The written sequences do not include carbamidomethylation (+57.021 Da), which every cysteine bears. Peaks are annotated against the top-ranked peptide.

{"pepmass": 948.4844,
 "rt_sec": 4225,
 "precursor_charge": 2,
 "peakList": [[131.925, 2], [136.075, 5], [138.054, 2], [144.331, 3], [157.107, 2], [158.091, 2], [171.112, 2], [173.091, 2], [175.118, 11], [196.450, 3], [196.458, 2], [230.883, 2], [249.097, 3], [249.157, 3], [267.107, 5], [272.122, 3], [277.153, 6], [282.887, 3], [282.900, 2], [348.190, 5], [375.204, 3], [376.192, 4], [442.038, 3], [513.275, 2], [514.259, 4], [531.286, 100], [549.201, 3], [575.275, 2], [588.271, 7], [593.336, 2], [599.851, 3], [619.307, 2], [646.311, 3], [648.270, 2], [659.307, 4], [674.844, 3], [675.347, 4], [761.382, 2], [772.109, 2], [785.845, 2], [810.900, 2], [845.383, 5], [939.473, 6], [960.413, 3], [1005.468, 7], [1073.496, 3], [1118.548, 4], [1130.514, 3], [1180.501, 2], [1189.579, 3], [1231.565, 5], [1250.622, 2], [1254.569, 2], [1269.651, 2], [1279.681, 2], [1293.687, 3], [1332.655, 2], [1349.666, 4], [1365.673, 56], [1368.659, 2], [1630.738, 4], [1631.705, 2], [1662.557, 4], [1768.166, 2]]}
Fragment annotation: 136.08: imm(Y); 157.11: y1-H2O; 158.09: y1-NH3; 171.11: internal-IG; 173.09: internal-TA; 175.12: y1; 249.16: a2; 272.12: internal-AAE; 277.15: b2; 348.19: b3; 513.28: y5-H2O; 514.26: y5-NH3; 531.29: y5; 619.31: b6; 646.31: y6; 674.84: y13 2+; 675.35: y13 2+ iso1; 761.38: b8; 939.47: prec-H2O 2+; 1005.47: y9-NH3; 1118.55: y10-NH3; 1365.67: b13
Peptide matches:
1. LYAAEAAAIGYRDPSTAR 0.90
Modifications: none; Molecular formula: C83H130N24O27; Theoretical neutral mass: 1894.9537 Da; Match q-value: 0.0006; Organism: Sparus aurata; Measured neutral mass: 1894.954 Da; Order not fixed by the main ion series: L1-Y2, A4-E5, I9-R12, P14-A17

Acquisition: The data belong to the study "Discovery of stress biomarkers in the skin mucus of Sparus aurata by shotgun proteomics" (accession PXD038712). organism=Sparus aurata. Conditions of this sample: material: skin mucus; treatment: hypoxia. Proteolysis: trypsin. The mass spectrometer was Q Exactive.